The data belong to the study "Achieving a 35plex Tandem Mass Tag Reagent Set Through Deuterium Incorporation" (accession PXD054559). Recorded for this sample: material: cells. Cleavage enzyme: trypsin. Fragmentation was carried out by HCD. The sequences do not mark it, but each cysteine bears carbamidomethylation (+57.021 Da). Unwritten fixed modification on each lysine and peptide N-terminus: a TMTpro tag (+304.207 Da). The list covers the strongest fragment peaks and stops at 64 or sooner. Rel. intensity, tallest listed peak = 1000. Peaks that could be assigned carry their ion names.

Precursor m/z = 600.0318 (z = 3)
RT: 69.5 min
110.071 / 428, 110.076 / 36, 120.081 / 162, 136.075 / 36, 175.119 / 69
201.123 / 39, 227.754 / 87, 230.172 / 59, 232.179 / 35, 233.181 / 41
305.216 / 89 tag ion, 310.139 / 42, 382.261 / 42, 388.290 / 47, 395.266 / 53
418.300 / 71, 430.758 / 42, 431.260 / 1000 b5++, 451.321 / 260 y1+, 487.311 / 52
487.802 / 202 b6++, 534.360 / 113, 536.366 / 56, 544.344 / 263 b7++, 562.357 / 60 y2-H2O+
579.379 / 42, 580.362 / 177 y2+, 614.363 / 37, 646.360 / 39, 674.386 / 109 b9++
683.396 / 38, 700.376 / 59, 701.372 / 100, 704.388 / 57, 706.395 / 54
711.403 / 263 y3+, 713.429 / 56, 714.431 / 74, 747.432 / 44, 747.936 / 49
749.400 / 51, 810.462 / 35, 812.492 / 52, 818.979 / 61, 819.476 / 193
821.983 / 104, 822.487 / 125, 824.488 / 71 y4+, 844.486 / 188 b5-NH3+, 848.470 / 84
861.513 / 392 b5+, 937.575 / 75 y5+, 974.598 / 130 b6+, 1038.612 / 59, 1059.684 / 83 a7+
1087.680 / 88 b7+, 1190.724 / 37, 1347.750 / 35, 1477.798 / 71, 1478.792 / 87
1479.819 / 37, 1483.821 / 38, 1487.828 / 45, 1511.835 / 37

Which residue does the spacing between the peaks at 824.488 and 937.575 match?
Spacing 113.087 -> leucine or isoleucine (L/I), residue mass 113.084.

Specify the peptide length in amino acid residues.
Number of residues: 10.

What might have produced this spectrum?
- RTLADIIMEK (confidence 99%)

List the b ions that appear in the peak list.
b5, b6, b7 and b9.

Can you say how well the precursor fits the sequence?
The calculated m/z equals 600.0299; accordingly, the error equals +3.1 ppm.

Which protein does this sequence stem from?
Bystin (BYSL, Q13895), residues 145 to 154.

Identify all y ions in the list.
y1, y2, y3, y4 and y5.